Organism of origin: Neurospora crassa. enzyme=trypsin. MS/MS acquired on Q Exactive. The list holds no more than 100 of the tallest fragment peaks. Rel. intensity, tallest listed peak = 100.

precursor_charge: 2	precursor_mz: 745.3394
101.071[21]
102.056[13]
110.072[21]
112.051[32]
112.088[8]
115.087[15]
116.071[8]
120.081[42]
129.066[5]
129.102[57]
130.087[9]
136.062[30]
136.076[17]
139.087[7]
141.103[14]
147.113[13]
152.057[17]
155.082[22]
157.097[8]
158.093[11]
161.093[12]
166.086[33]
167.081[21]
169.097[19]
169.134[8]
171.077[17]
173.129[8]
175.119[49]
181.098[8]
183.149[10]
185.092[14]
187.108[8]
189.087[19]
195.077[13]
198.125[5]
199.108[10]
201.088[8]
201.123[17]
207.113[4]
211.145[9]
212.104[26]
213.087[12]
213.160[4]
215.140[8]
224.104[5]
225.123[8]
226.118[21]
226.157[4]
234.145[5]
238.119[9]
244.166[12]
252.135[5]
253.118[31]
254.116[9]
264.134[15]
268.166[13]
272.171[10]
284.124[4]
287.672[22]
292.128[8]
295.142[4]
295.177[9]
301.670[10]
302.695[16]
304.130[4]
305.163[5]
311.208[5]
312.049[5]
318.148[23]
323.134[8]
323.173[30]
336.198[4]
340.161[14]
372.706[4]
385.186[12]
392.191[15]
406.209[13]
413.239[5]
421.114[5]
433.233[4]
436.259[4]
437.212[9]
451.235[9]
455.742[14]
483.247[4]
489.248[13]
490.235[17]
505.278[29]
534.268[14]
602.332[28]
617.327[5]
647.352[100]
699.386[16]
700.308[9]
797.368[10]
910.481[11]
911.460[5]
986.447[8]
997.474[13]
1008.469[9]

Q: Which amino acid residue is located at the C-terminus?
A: Phenylalanine, F.

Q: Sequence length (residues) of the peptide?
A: Number of residues: 14.

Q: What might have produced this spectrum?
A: IPGPAS[Phospho]PPPNQTSF
Certainty: confident, 98%

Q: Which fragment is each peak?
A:
- y(1), 166.086
- y(2), 253.118
- b(2), 211.145
- b(3), 268.166
- b(5), 436.259
- b(7), 700.308
- b(8), 797.368
- b(10), 1008.469
- b(6)-H3PO4, 505.278
- b(7)-H3PO4, 602.332
- b(8)-H3PO4, 699.386
- b(10)-H3PO4, 910.481
- a(2), 183.149
- imm. Q, 101.071
- imm. F, 120.081

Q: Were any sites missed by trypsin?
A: Zero.

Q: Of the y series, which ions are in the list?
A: y1 and y2.

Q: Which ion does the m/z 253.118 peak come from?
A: m/z 253.118 is identified as y(2), representing the last 2 residues (SF), charge 1+.